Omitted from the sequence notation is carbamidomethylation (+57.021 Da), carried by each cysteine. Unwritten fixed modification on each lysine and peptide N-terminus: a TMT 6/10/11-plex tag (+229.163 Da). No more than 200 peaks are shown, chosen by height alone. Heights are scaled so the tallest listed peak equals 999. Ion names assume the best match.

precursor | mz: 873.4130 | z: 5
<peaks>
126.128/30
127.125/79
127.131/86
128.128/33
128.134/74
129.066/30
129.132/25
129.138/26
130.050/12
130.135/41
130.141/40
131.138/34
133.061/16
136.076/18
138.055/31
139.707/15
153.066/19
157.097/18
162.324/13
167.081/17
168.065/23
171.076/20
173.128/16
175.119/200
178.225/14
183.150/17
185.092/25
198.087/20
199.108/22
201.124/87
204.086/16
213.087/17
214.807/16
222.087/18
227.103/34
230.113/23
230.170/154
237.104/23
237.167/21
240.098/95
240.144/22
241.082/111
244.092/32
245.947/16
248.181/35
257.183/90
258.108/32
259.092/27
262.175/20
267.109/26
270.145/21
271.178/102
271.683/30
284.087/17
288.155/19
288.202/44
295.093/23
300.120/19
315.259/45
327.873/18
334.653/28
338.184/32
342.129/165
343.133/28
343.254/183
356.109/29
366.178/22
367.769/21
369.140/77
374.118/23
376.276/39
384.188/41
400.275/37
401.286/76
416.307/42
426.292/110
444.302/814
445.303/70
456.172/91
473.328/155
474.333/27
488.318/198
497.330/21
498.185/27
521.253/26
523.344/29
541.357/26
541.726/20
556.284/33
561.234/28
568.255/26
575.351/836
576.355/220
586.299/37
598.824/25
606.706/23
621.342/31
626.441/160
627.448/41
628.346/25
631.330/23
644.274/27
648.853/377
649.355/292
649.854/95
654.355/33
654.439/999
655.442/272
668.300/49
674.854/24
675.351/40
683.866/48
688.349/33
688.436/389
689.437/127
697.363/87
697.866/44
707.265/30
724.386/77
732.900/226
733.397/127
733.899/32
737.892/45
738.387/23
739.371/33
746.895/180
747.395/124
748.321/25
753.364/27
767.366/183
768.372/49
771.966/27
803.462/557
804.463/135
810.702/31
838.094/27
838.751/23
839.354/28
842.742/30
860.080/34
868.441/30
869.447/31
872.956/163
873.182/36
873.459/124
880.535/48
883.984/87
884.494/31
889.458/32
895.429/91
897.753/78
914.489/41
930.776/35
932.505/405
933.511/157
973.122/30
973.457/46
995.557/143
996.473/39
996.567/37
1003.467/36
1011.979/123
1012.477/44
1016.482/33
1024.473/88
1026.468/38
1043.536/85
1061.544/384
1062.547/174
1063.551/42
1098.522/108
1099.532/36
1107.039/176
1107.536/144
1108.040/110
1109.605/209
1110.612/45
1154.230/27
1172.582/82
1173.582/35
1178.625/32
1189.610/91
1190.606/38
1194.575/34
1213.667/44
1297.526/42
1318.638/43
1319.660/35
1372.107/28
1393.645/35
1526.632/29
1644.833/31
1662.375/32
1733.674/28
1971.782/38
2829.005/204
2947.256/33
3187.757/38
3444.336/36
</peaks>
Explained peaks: 175.12 -> y1+ +R, 288.20 -> y2+ +I, 401.29 -> y3+ +L, 488.32 -> y4+ +S, 575.35 -> y5+ +S, 688.44 -> y6+ +I, 803.46 -> y7+ +D, 932.51 -> y8+ +E, 1061.54 -> y9+ +E, 1189.61 -> y10+ +Q, 1318.64 -> y11+ +E, 343.25 -> b1+ +L, 444.30 -> b2+ +T, 541.36 -> b3+ +P, 654.44 -> b4+ +L, 880.54 -> b6+ +PE, 995.56 -> b7+ +D, 1109.61 -> b8+ +N, 271.18 -> y2-NH3+, 914.49 -> y8-H2O+, 1043.54 -> y9-H2O+, 1172.58 -> y10-NH3+, 586.30 -> y10-H2O++, 426.29 -> b2-H2O+, 523.34 -> b3-H2O+, 1178.63 -> b9-H2O+, 315.26 -> a1+, 416.31 -> a2+, 626.44 -> a4+, 157.10 -> PS-CO internal, 167.08 -> PS-H2O internal, 173.13 -> IS-CO internal, 185.09 -> PS internal, 199.11 -> TP internal, 201.12 -> IS internal, 213.09 -> DP internal, 227.10 -> PE internal, 230.11 -> QE-CO internal, 240.10 -> QE-H2O internal, 241.08 -> EE-H2O internal, 244.09 -> DQ internal, 258.11 -> QE internal, 259.09 -> EE internal, 270.15 -> ISS-H2O internal, 288.16 -> ISS internal, 300.12 -> DPS internal, 342.13 -> PED internal, 356.11 -> EED-H2O internal, 374.12 -> EED internal, 456.17 -> PEDN internal, 230.17 -> tag ion, 126.13 -> reporter ion, 127.13 -> reporter ion, 127.13 -> reporter ion, 128.13 -> reporter ion, 128.13 -> reporter ion, 129.13 -> reporter ion, 129.14 -> reporter ion, 130.14 -> reporter ion, 130.14 -> reporter ion, 131.14 -> reporter ion, 343.13 -> PED internal iso1, 445.30 -> b2+ iso1, 576.36 -> y5+ iso1, 627.45 -> a4+ iso1, 655.44 -> b4+ iso1, 689.44 -> y6+ iso1, 804.46 -> y7+ iso1, 933.51 -> y8+ iso1, 996.57 -> b7+ iso1, 1062.55 -> y9+ iso1, 1063.55 -> y9+ iso2, 1110.61 -> b8+ iso1, 1173.58 -> y10-NH3+ iso1, 1190.61 -> y10+ iso1
Ranking:
  LTPLPEDNSM(+15.99)NVDQDGDPSDRM(+15.99)EVQEQEEDISSLIR: highly likely
PTMs: oxidation on M10 and oxidation on M22 | Calculated monoisotopic mass: 4361.9954 Da | Mass error: +7.6 ppm | Matched intensity: 59% | Measured neutral mass: 4362.029 Da | Order taken from the database: P5-E6, S9-Q25

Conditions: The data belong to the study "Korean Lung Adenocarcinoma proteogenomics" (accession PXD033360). Sample origin: Homo sapiens. Recorded for this sample: material: lung tissue; clinical group: never-smoker lung adenocarcinoma without EGFR or ALK alteration; extract: tryptic peptides, high-pH reversed-phase fraction, global proteome; fraction: 16. Digested with trypsin. Fragment spectra were generated by HCD and measured on Q Exactive.